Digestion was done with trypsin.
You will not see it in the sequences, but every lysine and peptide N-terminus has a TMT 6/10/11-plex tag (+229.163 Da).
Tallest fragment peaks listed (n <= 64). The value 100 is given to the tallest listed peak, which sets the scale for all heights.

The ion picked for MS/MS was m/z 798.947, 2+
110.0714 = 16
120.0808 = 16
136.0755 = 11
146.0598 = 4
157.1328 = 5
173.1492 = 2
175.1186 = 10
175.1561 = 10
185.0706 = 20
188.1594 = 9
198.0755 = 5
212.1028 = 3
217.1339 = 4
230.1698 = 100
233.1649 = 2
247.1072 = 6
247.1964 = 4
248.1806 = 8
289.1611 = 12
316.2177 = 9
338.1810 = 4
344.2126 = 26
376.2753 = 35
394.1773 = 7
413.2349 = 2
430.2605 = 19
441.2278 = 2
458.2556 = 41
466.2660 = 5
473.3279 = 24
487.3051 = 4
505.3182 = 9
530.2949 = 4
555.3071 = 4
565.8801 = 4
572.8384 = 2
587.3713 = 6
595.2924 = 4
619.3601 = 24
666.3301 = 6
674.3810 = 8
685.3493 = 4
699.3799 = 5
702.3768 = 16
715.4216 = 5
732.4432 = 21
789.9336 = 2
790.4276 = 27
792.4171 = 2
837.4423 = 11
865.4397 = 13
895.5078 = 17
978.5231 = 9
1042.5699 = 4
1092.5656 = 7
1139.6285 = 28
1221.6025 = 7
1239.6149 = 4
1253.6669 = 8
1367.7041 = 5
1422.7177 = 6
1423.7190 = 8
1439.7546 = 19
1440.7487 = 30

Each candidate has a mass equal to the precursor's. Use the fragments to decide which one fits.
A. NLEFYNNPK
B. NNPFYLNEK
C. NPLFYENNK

NNPFYLNEK, labeled B. For the b and y ions, the match counts are 6 for A, 16 for B and 4 for C.

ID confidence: confident, 99%
Peak annotations: 230.17 (tag ion), 458.26 (b2), 376.28 (y1), 1139.63 (y7), 790.43 (p-NH3^2), 344.21 (b1), 619.36 (y3), 732.44 (y4), 430.26 (a2), 895.51 (y5), 120.08 (F immonium), 702.38 (b4), 865.44 (b5), 837.44 (a5), 136.08 (Y immonium), 316.22 (a1), 505.32 (y2), 978.52 (b6), 674.38 (a4), 1253.67 (y8), 1092.57 (b7), 1221.60 (b8), 715.42 (y4-NH3), 1042.57 (y6), 685.35 (b4-NH3), 555.31 (b3), 487.31 (y2-H2O), 212.10 (int. NP), 789.93 (p-H2O^2), 441.23 (b2-NH3)